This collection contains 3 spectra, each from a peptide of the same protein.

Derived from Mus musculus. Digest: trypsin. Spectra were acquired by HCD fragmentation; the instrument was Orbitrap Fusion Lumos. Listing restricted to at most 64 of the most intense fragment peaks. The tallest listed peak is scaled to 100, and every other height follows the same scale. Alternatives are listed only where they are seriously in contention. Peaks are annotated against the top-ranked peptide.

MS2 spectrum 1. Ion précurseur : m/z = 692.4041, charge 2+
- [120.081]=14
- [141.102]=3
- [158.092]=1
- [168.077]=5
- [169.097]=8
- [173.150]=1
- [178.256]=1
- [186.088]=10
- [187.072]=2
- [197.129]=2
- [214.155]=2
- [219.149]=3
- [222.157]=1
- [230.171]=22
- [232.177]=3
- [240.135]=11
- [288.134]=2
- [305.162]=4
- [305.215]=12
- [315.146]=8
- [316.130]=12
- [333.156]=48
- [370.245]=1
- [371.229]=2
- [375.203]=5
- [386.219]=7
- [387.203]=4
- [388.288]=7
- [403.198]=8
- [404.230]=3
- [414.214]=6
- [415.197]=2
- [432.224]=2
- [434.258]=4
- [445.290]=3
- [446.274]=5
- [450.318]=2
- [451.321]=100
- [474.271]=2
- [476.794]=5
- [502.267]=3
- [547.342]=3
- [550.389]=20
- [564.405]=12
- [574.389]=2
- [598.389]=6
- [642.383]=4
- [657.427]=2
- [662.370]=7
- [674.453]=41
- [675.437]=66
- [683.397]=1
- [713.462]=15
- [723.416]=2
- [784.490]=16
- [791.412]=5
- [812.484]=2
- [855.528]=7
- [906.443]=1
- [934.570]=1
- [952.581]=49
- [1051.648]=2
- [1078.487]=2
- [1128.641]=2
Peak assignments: 451.321 y1 +K(tmtpro); 550.389 y2 +V; 784.490 y4 +AY; 855.528 y5 +A; 952.581 y6 +P; 476.794 y6(2+); 1051.648 y7 +V; 186.088 b2 +QG; 333.156 b3 +F; 432.224 b4 +V; 168.077 b2-18; 315.146 b3-18; 316.130 b3-17; 414.214 b4-18; 415.197 b4-17; 158.092 a2; 305.162 a3; 404.230 a4; 683.397 p-18(2+); 141.102 int PA-28; 169.097 int PA; 197.129 int VP; 240.135 int PAA; 403.198 int PAAY; 502.267 int PAAYV; 120.081 imm. F; 305.215 tag ion
Top hit: QGFVPAAYVK(tmtpro) (high, 99%)

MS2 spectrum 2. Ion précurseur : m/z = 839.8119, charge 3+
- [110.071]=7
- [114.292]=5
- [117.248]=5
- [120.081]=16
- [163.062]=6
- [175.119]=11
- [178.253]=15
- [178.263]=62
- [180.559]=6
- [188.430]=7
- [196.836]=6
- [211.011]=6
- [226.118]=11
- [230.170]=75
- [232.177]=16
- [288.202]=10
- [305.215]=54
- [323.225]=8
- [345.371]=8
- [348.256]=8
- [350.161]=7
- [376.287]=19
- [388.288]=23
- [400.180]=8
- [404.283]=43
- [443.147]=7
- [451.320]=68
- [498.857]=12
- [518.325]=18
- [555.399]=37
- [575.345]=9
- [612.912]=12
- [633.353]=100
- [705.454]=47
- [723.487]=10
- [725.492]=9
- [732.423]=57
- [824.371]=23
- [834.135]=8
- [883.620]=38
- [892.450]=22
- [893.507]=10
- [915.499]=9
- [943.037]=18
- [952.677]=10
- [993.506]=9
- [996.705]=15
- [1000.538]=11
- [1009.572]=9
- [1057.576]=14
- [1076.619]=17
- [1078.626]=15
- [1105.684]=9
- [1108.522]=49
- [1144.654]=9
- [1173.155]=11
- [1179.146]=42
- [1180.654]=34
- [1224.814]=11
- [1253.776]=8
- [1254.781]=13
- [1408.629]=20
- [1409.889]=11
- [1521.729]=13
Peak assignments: 451.320 y1 +K(tmtpro); 883.620 y2 +K(tmtpro); 996.705 y3 +I; 498.857 y3(2+); 555.399 y4(2+) +L; 1224.814 y5 +D; 612.912 y5(2+); 1409.889 y7 +GQ; 705.454 y7(2+); 893.507 y10(2+) +C(cam)TN(deam); 943.037 y11(2+) +V; 1057.576 y13(2+) +ND; 404.283 b1 +(tmtpro)-V; 518.325 b2 +N; 633.353 b3 +D; 732.423 b4 +V; 892.450 b5 +C(cam); 993.506 b6 +T; 1108.522 b7 +N(deam); 1408.629 b10 +GQD; 1521.729 b11 +L; 376.287 a1; 834.135 p-17(3+); 305.215 tag ion
Top hit: (tmtpro)-VNDVC(cam)TN(deam)GQDLIK(tmtpro)K(tmtpro) (high, 99%)

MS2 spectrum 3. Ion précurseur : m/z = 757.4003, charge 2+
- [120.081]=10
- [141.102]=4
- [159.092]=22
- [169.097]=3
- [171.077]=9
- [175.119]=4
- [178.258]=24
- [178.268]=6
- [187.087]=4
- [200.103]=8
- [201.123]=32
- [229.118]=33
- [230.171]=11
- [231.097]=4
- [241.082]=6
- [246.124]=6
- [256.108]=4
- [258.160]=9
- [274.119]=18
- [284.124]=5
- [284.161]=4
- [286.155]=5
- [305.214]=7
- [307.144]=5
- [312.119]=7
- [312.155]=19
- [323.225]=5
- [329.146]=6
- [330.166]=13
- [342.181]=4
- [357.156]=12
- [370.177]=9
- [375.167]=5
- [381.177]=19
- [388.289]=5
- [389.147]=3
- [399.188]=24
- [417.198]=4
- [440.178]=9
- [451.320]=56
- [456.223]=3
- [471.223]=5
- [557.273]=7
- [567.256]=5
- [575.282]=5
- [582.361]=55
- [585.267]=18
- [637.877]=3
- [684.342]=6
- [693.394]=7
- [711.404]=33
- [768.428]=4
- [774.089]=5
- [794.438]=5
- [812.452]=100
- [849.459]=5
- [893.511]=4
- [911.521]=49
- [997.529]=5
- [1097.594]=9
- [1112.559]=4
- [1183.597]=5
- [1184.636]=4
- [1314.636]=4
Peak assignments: 451.320 y1 +K(tmtpro); 582.361 y2 +M; 711.404 y3 +E; 812.452 y4 +T; 911.521 y5 +V; 1097.594 y6 +W; 1184.636 y7 +S; 229.118 b2 +DL; 330.166 b3 +T; 417.198 b4 +S; 693.394 y3-18; 794.438 y4-18; 893.511 y5-18; 312.155 b3-18; 399.188 b4-18; 585.267 b5-18; 684.342 b6-18; 201.123 a2; 231.097 int TE; 246.124 int SW-28; 256.108 int SW-18; 258.160 int WV-28; 274.119 int SW; 286.155 int WV; 357.156 int TSW-18; 375.167 int TSW; 159.092 imm. W; 305.214 tag ion
Top hit: DLTSWVTEMK(tmtpro) (high, 99%)

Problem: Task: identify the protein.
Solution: Spectrin alpha chain, non-erythrocytic 1 (Sptan1, P16546).